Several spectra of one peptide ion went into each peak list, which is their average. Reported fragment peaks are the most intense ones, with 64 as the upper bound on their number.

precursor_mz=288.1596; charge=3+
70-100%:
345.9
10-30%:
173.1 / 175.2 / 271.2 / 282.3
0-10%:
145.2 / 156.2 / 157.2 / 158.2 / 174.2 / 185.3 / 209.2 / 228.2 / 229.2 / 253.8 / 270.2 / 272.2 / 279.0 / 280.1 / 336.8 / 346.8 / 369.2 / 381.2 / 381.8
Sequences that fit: {"TAIAHHGR": 0.99}
Chemical formula: C36H59N15O10
Share of listed intensity explained: 75%
Order not shown by the fragments: I3-A4, H6-G7
Peaks accounted for: y1 175.2, y3 369.2, y4(2+) 253.8, y6(2+) 345.9, y7(2+) 381.2, b2 173.1, a2 145.2, precursor-H2O(3+) 282.3

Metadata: Biological source: Escherichia coli. The data were collected using CID fragmentation. Fragment m/z values are accurate only to about 0.5.